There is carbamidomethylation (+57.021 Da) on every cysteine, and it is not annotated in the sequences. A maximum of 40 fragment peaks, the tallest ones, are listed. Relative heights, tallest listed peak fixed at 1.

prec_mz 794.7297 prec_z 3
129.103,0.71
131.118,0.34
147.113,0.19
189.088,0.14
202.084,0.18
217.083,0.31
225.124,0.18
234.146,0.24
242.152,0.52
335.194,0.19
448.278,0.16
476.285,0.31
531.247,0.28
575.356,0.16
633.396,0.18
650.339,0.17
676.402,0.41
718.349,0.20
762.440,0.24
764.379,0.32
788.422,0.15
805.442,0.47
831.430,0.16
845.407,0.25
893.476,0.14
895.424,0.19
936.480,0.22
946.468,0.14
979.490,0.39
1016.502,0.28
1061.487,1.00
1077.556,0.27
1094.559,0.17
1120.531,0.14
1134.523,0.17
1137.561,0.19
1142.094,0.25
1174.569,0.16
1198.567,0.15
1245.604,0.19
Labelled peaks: 147.113 is y1 +K, 476.285 is y4 +SK(+43.01)A, 575.356 is y5 +V, 676.402 is y6 +T, 805.442 is y7 +E, 936.480 is y8 +M, 1137.561 is y10 +SN, 217.083 is b2 +SE, 718.349 is b6, 831.430 is b7 +I, 946.468 is b8 +D, 1061.487 is b9 +D, 531.247 is b9(2+), 1174.569 is b10 +L, 1245.604 is b11 +A, 129.103 is y1-18, 788.422 is y7-17, 1120.531 is y10-17, 189.088 is a2, 202.084 is internal-SN
Sequence: SELKMEIDDLASNMETVSK(+43.01)AK
Certainty: very likely, 90%
Could also be: -
PTMs: carbamylation on K19; Chemical formula: C98H168N26O38S2; Monoisotopic mass: 2381.1454 Da; Error: +9.2 ppm; Explained intensity: 54%; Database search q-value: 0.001; Stretches of unproven order: S1-E2, L3-E6, S12-N13, S18-A20

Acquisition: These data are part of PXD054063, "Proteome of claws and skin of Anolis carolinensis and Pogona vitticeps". Organisms in this study: Anolis carolinensis and Pogona vitticeps. The sample: material: back skin. The proteins had been digested by trypsin. Instrument and fragmentation method: Orbitrap Exploris 480, HCD.